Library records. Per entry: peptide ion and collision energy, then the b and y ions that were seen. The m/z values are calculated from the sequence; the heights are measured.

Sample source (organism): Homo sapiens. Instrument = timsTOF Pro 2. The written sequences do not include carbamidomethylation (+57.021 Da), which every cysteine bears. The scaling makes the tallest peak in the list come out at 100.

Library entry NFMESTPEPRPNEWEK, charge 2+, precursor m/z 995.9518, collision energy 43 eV
<peaks>
* m=276.155 i=38 = y(2)
* m=393.159 i=49 = b(3)
* m=462.235 i=48 = y(3)
* m=522.202 i=71 = b(4)
* m=591.277 i=13 = y(4)
* m=710.281 i=14 = b(6)
* m=1055.527 i=100 = y(8)
* m=1281.622 i=27 = y(10)
* m=1469.702 i=26 = y(12)
</peaks>

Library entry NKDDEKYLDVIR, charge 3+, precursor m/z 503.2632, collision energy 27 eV
<peaks>
* m=288.203 i=10 = y(2)
* m=358.172 i=10 = b(3)
* m=387.271 i=100 = y(3)
* m=389.727 i=59 = y(6)^2
* m=447.204 i=69 = b(7)^2
* m=453.774 i=76 = y(7)^2
* m=473.199 i=35 = b(4)
* m=502.298 i=64 = y(4)
* m=518.295 i=43 = y(8)^2
* m=602.242 i=44 = b(5)
* m=615.382 i=31 = y(5)
* m=633.322 i=32 = y(10)^2
* m=730.337 i=41 = b(6)
* m=778.446 i=10 = y(6)
* m=893.400 i=9 = b(7)
* m=906.541 i=22 = y(7)
</peaks>

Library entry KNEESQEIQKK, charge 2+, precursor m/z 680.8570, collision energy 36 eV
<peaks>
* m=243.145 i=33 = b(2)
* m=275.208 i=59 = y(2)
* m=403.266 i=32 = y(3)
* m=516.350 i=60 = y(4)
* m=588.262 i=56 = b(5)
* m=645.393 i=16 = y(5)
* m=716.321 i=63 = b(6)
* m=845.364 i=47 = b(7)
* m=860.484 i=82 = y(7)
* m=989.526 i=100 = y(8)
* m=1086.506 i=18 = b(9)
* m=1118.569 i=62 = y(9)
* m=1232.612 i=58 = y(10)
</peaks>

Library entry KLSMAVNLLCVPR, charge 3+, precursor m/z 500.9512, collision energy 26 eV
<peaks>
* m=272.172 i=45 = y(2)
* m=329.218 i=60 = b(3)
* m=371.240 i=28 = y(3)
* m=436.245 i=20 = y(7)^2
* m=460.259 i=8 = b(4)
* m=531.271 i=100 = y(4)
* m=531.296 i=30 = b(5)
* m=630.364 i=30 = b(6)
* m=644.355 i=36 = y(5)
* m=744.407 i=16 = b(7)
* m=757.439 i=22 = y(6)
* m=857.491 i=25 = b(8)
* m=970.575 i=15 = b(9)
</peaks>

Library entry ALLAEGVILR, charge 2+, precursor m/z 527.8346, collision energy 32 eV
<peaks>
* m=288.203 i=47 = y(2)
* m=557.377 i=79 = y(5)
* m=686.420 i=100 = y(6)
* m=757.457 i=62 = y(7)
* m=870.541 i=100 = y(8)
</peaks>

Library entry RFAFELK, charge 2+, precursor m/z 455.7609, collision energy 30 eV
<peaks>
* m=304.177 i=39 = b(2)
* m=375.214 i=58 = b(3)
* m=522.282 i=98 = b(4)
* m=651.325 i=100 = b(5)
* m=764.409 i=63 = b(6)
</peaks>

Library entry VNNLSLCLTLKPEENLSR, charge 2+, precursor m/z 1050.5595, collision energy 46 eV
<peaks>
* m=528.278 i=22 = b(5)
* m=618.321 i=17 = y(5)
* m=844.416 i=18 = y(7)
* m=914.476 i=100 = b(8)
* m=1015.524 i=73 = b(9)
* m=1085.595 i=77 = y(9)
</peaks>

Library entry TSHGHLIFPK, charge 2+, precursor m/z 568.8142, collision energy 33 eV
<peaks>
* m=244.166 i=100 = y(2)
* m=326.146 i=67 = b(3)
* m=504.318 i=97 = y(4)
* m=520.226 i=53 = b(5)
* m=617.402 i=14 = y(5)
* m=633.310 i=74 = b(6)
* m=746.394 i=66 = b(7)
* m=754.461 i=14 = y(6)
* m=811.482 i=33 = y(7)
* m=893.463 i=83 = b(8)
</peaks>

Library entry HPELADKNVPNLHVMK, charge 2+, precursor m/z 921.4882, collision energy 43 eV
<peaks>
* m=235.119 i=100 = b(2)
* m=377.222 i=32 = y(3)
* m=477.246 i=61 = b(4)
* m=514.281 i=39 = y(4)
* m=548.283 i=31 = b(5)
* m=627.365 i=31 = y(5)
* m=663.310 i=28 = b(6)
* m=905.448 i=36 = b(8)
* m=1004.516 i=65 = b(9)
* m=1051.572 i=15 = y(9)
* m=1179.667 i=15 = y(10)
* m=1328.696 i=72 = b(12)
* m=1365.731 i=27 = y(12)
* m=1465.755 i=16 = b(13)
* m=1478.815 i=15 = y(13)
* m=1607.857 i=15 = y(14)
</peaks>

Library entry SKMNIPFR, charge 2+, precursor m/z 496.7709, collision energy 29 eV
<peaks>
* m=322.187 i=5 = y(2)
* m=347.175 i=20 = b(3)
* m=419.240 i=83 = y(3)
* m=461.218 i=47 = b(4)
* m=532.324 i=36 = y(4)
* m=574.302 i=21 = b(5)
* m=646.367 i=64 = y(5)
* m=671.354 i=6 = b(6)
* m=777.408 i=100 = y(6)
* m=818.423 i=12 = b(7)
</peaks>

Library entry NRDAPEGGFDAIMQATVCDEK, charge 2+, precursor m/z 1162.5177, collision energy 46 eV
<peaks>
* m=391.182 i=19 = y(3)
* m=457.215 i=88 = b(4)
* m=551.213 i=100 = y(4)
* m=650.281 i=18 = y(5)
* m=751.329 i=19 = y(6)
* m=1059.449 i=44 = b(10)
* m=1081.465 i=74 = y(9)
* m=1243.570 i=18 = b(12)
</peaks>

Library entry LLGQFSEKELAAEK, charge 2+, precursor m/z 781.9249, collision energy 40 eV
<peaks>
* m=227.175 i=14 = b(2)
* m=276.155 i=43 = y(2)
* m=284.197 i=60 = b(3)
* m=347.193 i=53 = y(3)
* m=412.255 i=48 = b(4)
* m=418.230 i=100 = y(4)
* m=531.314 i=26 = y(5)
* m=559.324 i=32 = b(5)
* m=646.356 i=12 = b(6)
* m=660.356 i=69 = y(6)
* m=788.451 i=14 = y(7)
* m=903.493 i=27 = b(8)
* m=917.494 i=43 = y(8)
* m=1004.526 i=30 = y(9)
* m=1032.536 i=70 = b(9)
* m=1145.620 i=30 = b(10)
* m=1151.594 i=40 = y(10)
* m=1216.657 i=12 = b(11)
* m=1336.674 i=68 = y(12)
* m=1416.737 i=19 = b(13)
* m=1449.758 i=84 = y(13)
</peaks>

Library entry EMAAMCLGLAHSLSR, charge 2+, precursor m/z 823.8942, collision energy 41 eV
<peaks>
* m=261.090 i=29 = b(2)
* m=332.127 i=8 = b(3)
* m=403.165 i=40 = b(4)
* m=462.267 i=45 = y(4)
* m=534.205 i=23 = b(5)
* m=599.326 i=100 = y(5)
* m=670.363 i=83 = y(6)
* m=694.236 i=20 = b(6)
* m=783.447 i=34 = y(7)
* m=840.469 i=47 = y(8)
* m=864.341 i=40 = b(8)
* m=953.553 i=27 = y(9)
* m=1113.583 i=40 = y(10)
* m=1244.624 i=53 = y(11)
* m=1272.553 i=22 = b(12)
* m=1315.661 i=8 = y(12)
* m=1386.698 i=34 = y(13)
</peaks>

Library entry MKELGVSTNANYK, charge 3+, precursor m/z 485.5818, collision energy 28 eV
<peaks>
* m=260.143 i=97 = b(2)
* m=310.176 i=41 = y(2)
* m=389.185 i=38 = b(3)
* m=424.219 i=65 = y(3)
* m=495.256 i=77 = y(4)
* m=502.269 i=76 = b(4)
* m=559.291 i=33 = b(5)
* m=609.299 i=62 = y(5)
* m=658.359 i=73 = b(6)
* m=662.349 i=41 = y(12)^2
* m=710.347 i=100 = y(6)
* m=797.379 i=52 = y(7)
* m=846.439 i=15 = b(8)
</peaks>